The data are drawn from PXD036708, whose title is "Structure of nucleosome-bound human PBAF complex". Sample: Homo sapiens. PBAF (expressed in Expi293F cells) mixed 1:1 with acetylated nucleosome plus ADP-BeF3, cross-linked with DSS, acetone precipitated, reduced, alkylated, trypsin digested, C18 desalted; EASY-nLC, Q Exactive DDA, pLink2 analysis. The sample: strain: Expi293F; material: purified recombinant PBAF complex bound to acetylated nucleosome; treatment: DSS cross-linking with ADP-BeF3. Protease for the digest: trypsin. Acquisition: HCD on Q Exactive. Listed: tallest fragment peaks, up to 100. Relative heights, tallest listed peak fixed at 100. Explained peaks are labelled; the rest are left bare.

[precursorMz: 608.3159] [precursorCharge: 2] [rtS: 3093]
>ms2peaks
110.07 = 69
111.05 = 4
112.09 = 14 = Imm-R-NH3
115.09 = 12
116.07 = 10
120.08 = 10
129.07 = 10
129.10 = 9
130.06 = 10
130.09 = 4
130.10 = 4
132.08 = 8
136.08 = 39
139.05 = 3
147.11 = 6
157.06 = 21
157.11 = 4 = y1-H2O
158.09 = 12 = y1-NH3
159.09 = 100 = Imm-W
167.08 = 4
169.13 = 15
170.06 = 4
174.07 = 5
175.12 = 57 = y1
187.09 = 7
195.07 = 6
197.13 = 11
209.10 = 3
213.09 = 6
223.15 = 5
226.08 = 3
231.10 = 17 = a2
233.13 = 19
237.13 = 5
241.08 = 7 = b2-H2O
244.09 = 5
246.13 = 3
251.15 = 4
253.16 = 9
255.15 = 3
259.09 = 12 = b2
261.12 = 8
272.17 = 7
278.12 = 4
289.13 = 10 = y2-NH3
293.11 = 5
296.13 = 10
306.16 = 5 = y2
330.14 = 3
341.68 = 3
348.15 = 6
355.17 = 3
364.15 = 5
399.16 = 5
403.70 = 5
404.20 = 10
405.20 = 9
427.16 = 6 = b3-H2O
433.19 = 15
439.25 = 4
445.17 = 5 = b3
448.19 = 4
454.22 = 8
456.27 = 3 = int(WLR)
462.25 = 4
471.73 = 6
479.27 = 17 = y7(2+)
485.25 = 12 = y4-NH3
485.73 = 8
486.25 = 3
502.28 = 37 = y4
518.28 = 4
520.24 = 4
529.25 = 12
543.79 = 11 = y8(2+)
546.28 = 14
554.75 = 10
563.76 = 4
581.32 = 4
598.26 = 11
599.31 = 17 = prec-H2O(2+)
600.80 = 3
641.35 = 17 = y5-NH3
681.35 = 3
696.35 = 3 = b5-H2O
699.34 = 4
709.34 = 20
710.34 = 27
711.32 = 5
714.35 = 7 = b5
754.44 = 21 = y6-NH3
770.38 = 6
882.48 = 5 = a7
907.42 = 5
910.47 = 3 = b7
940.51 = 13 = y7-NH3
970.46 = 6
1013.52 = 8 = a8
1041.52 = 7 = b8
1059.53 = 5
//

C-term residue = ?
R, arginine.

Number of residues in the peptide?
A total of 9 residues.

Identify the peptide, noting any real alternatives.
EEWLRPVMR
Confidence in the match: 0.99

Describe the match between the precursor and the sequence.
The error is -4.7 ppm, given a calculated m/z of 608.3188.